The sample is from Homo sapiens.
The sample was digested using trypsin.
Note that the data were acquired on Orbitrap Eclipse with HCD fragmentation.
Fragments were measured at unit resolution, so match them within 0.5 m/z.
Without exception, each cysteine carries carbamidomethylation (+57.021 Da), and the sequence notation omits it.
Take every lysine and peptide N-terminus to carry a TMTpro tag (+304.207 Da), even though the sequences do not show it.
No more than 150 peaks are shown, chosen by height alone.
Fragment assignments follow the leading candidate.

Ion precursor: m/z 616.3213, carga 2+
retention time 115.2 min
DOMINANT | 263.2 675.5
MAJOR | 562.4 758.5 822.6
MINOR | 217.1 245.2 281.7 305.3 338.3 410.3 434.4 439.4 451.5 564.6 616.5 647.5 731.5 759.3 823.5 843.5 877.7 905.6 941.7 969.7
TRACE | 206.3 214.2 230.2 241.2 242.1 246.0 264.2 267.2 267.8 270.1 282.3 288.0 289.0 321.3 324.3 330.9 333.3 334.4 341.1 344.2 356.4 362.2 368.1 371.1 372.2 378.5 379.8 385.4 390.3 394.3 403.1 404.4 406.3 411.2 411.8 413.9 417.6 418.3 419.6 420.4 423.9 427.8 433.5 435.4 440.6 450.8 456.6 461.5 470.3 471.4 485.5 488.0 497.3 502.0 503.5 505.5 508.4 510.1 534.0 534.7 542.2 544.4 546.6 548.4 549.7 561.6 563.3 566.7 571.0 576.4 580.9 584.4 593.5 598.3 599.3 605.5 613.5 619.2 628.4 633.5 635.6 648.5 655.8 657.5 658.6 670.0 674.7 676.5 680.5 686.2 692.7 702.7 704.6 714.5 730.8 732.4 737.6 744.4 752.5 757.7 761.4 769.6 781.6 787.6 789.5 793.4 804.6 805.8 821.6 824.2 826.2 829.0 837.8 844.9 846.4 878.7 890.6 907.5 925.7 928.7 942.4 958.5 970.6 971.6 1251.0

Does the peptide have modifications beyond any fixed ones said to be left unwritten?
Yes. To report: oxidation on M4.

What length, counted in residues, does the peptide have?
Its length is 7 residues.

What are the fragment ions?
m/z 245.2: y2-H2O
m/z 263.2: y2
m/z 410.3: y3
m/z 411.2: y3 isotope
m/z 434.4: b1
m/z 435.4: b1 isotope
m/z 562.4: b2
m/z 563.3: b2 isotope
m/z 647.5: a3
m/z 657.5: b3-H2O
m/z 658.6: b3-NH3
m/z 675.5: b3
m/z 676.5: b3 isotope
m/z 804.6: b4-H2O
m/z 822.6: b4
m/z 823.5: b4 isotope
m/z 941.7: a5
m/z 969.7: b5
m/z 970.6: b5 isotope

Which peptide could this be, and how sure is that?
EQLM(ox)FPF
Certainty: good, 95%
Alternatives: none

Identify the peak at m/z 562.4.
The signal at m/z 562.4 is annotated b2: the first 2 residues (EQ), charge 1+.

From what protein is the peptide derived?
Small ribosomal subunit protein uS9m (MRPS9, P82933), residues 311 to 317.